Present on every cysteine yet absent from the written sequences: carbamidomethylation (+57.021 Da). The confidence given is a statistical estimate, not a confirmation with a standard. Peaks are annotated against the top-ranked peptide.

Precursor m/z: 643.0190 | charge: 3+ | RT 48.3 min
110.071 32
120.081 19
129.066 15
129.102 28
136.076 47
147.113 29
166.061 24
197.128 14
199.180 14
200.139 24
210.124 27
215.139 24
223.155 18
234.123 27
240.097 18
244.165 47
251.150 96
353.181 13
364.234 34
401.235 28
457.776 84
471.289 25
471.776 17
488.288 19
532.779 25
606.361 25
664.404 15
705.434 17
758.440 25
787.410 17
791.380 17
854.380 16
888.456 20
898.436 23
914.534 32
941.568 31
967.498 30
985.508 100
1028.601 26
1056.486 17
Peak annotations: none made
Best candidate: unassigned
Neutral mass: 1926.035 Da

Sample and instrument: Organisms in this study: Homo sapiens and Mus musculus. Mouse cerebellum lysed in 8 M urea, in-solution trypsin digestion, label-free nLC-ESI-MS/MS on Orbitrap Exploris 480; sacsin immunoprecipitation eluates from differentiated SH-SY5Y cells analysed on Q Exactive HF. The sample: strain: C57BL/6; material: cerebellum; genotype: Sacs knockout; extract: whole tissue lysate (8 M urea); method: Orbitrap Exploris 480. Proteins were cut into peptides with trypsin. Spectra were acquired by HCD fragmentation.